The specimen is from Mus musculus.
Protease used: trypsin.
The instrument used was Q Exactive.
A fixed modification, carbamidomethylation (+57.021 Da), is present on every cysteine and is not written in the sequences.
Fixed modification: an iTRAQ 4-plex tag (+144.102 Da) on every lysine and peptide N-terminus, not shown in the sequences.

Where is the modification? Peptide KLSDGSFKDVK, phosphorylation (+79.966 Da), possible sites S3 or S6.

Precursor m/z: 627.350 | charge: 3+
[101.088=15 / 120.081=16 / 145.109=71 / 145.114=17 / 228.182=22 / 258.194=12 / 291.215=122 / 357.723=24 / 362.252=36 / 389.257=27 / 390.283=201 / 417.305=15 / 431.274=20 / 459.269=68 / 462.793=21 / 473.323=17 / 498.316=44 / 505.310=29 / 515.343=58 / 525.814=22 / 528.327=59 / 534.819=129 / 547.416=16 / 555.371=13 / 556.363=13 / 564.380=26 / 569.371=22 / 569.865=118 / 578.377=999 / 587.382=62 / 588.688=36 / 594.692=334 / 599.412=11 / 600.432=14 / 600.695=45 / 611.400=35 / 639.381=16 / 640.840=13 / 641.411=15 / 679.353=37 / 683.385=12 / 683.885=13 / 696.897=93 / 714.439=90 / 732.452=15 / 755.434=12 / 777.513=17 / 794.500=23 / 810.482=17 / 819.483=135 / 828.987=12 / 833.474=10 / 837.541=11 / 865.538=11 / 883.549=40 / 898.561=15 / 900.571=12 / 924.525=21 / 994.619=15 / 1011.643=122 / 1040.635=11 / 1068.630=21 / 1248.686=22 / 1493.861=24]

Localization to S3 is in line with y_7 2+ at 534.819 and y_7 at 1068.630; localization to S6 is not. S3 bears the modification, and the peptide is KLS[Phospho]DGSFKDVK.

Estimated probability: 95%
Explained peaks:
y_1 291.215
y_2 390.283
y_3 505.310
y_4 777.513
y_4 2+ 389.257
y_5 2+ 462.793
y_7 1068.630
y_7 2+ 534.819
b_1 417.305
y_7-H2O 2+ 525.814
y_10-H3PO4 2+ 683.385
b_3-H3PO4 599.412
b_4-H3PO4 714.439
b_4-H3PO4 2+ 357.723
b_8-H3PO4 2+ 639.381
b_9-H3PO4 2+ 696.897
prec-H3PO4 3+ 594.692
imm(F) 120.081
intact tag 145.109
y_10-H3PO4 2+ isotope 683.885